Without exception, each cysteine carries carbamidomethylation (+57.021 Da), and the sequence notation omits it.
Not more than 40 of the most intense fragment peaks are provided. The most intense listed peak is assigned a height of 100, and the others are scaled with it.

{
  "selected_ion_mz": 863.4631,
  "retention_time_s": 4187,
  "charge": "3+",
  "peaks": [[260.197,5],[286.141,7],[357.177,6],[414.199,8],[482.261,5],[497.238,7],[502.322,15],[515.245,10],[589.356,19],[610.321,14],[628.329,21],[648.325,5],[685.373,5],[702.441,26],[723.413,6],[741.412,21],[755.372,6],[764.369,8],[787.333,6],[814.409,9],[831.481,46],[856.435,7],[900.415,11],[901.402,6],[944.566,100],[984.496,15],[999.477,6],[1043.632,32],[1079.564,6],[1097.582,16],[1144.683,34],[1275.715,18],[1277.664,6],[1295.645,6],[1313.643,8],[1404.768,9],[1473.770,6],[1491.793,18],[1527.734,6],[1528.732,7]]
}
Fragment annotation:
| m/z | ion |
|---|---|
| 260.20 | y_2 |
| 502.32 | y_4 |
| 589.36 | y_5 |
| 702.44 | y_6 |
| 831.48 | y_7 |
| 944.57 | y_8 |
| 1043.63 | y_9 |
| 1144.68 | y_10 |
| 1275.72 | y_11 |
| 1404.77 | y_12 |
| 1491.79 | y_13 |
| 286.14 | b_3 |
| 414.20 | b_4 |
| 515.25 | b_5 |
| 628.33 | b_6 |
| 741.41 | b_7 |
| 856.44 | b_8 |
| 984.50 | b_9 |
| 1097.58 | b_10 |
| 1313.64 | b_12 |
| 1473.77 | y_13-H2O |
| 497.24 | b_5-H2O |
| 610.32 | b_6-H2O |
| 723.41 | b_7-H2O |
| 1079.56 | b_10-H2O |
| 1295.65 | b_12-H2O |
| 1527.73 | b_14-H2O |
| 1528.73 | b_14-NH3 |
| 357.18 | internal-LDQ |
Interpretation: ADVQTLLDQISEMTVIELSELLK (very high, 99%)
Chemical formula: C113H194N26O40S | Precursor mass error: +0.3 ppm | Share of listed intensity explained: 87% | Bond coverage: 18 of 22 | Source protein: Large ribosomal subunit protein bL12 (rplL, A0A0D8FXJ3) | Location: 2-24 | Observed mass: 2587.367 Da

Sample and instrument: Organism: Ferrimicrobium acidiphilum DSM 19497. Experimental condition: strain: DSM 19497; material: cells. Cleaved with trypsin. MS2 spectra: HCD, acquired on Orbitrap Fusion.